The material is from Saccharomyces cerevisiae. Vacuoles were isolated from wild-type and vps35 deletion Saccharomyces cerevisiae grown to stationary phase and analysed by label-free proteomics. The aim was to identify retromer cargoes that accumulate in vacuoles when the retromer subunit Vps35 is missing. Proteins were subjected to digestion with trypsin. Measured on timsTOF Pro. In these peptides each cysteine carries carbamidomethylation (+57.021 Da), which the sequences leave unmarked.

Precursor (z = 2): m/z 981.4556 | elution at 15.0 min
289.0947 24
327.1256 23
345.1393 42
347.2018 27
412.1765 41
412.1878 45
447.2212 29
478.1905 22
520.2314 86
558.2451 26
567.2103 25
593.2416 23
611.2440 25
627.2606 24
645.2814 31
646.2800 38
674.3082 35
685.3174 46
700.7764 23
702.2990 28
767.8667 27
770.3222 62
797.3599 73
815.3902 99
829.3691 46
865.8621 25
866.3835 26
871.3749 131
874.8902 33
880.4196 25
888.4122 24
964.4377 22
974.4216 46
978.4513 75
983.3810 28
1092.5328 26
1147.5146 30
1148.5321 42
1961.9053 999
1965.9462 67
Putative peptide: VNSEQSGIYITSYTDER
Confidence: secure, 99%
Other contenders: n/a
Modifications: none | Calculated monoisotopic mass: 1960.9014 Da | Bond coverage: 9 of 16 | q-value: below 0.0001 | Source protein: Aminopeptidase 2, mitochondrial (APE2, P32454) | Protein positions: 617-633 | Precursor neutral mass: 1960.897 Da | Order not shown by the fragments: V1-N2, S3-Q5, S12-Y13, T14-R17
Assigned peaks: 327.1256 internal SEQ-H2O, 345.1393 internal SEQ, 412.1878 b4-H2O+, 520.2314 y4+, 558.2451 b5+, 627.2606 b6-H2O+, 645.2814 b6+, 674.3082 a7+, 702.2990 b7+, 770.3222 y6+, 797.3599 b8-H2O+, 815.3902 b8+, 866.3835 y15-NH3++, 871.3749 y7+, 874.8902 y15++, 978.4513 b9+, 1147.5146 y9+